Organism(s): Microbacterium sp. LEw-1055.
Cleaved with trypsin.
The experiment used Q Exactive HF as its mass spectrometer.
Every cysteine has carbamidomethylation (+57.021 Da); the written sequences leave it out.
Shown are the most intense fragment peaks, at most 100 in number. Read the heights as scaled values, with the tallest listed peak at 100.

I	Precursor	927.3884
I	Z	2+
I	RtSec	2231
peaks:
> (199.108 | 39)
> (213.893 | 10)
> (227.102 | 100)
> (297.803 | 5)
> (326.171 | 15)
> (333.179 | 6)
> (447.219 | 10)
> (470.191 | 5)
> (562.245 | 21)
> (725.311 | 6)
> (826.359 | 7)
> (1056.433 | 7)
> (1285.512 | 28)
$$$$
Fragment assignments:
1285.512	y_11
562.245	y_5
326.171	internal PEV
447.219	y_4
1056.433	y_9
826.359	y_7
333.179	y_3
725.311	y_6
470.191	b_5
Best candidate: GGEPEVNDTETYDNGEK
Confidence: 0.99
Modified residues: none | Elemental formula: C75H112N20O35 | Error: +1.3 ppm | Residues the ladder does not order: G1-E5, N7-D8, T9-E10, G15-K17